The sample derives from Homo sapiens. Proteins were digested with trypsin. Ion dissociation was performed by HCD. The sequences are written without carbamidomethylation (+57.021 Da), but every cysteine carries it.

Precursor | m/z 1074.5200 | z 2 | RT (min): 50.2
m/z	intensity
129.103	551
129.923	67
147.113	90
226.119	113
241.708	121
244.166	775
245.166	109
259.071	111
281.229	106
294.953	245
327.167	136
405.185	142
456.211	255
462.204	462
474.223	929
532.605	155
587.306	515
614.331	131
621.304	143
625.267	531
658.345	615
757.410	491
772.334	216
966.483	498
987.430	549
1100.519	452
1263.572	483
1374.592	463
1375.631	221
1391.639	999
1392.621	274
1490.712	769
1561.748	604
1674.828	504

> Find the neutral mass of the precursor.
2147.025 Da, where the mass equals 2 times (m/z − 1.00728).

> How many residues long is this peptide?
18 residues long.

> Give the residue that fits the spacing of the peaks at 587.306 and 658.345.
Gap 71.039: alanine (A), residue mass 71.037.

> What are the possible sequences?
TDKELAVQYLN[Deamidated]TFYGCPK, 90%

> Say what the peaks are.
y1 at 147.113, y2 at 244.166, y8 at 987.430, y9 at 1100.519, y10 at 1263.572, y11 at 1391.639, y12 at 1490.712, y13 at 1561.748, y14 at 1674.828, y16^2+ at 966.483, b4 at 474.223, b5 at 587.306, b6 at 658.345, b7 at 757.410, y1-18 at 129.103, y11-17 at 1374.592, b3-18 at 327.167, b4-18 at 456.211

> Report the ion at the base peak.
The peak at m/z 1391.639 is y11: the last 11 residues (QYLNTFYGCPK), charge 1+.

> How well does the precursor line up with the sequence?
With a calculated m/z of 1074.5195, the error comes to +0.4 ppm.

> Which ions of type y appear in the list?
y1, y2, y8, y9, y10, y11, y12, y13, y14 and y16.